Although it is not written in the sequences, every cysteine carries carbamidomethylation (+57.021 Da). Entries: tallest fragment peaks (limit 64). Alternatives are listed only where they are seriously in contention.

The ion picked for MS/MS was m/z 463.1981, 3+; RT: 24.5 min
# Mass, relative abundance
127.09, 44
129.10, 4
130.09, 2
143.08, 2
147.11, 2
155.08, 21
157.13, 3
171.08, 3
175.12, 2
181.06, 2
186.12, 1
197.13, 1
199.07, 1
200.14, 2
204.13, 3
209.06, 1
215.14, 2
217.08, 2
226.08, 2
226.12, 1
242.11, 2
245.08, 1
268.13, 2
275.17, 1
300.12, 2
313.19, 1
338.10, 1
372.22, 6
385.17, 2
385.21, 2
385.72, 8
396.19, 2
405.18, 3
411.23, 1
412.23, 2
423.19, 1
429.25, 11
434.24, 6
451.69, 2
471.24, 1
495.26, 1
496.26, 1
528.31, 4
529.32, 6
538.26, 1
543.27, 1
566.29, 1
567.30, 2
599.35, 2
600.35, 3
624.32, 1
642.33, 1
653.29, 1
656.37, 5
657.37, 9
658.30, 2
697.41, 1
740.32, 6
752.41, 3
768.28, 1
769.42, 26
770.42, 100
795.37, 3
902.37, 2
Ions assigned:
mz,ion
147.11,y1 +K
275.17,y2 +Q
412.23,y3 +H
543.27,y4 +M
658.30,y5 +D
902.37,y7 +DE
451.69,y7^2
129.10,y1-H2O
130.09,y1-NH3
385.17,y6-H2O^2
226.08,b2-H2O
Ranking:
1. ENELDEDMHQK: 90%
Modified residues: none
Molecular formula: C55H86N16O24S
Error: +0.2 ppm
Protein: Phenazine biosynthesis-like domain-containing protein (PBLD, P30039)
Location: 27-37
Protein's organism: Homo sapiens
Precursor neutral mass: 1386.572 Da

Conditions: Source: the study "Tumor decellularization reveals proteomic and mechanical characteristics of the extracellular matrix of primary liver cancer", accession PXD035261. The material is from Homo sapiens. The sample was digested using trypsin. MS/MS on Orbitrap Fusion Lumos, fragmentation by HCD.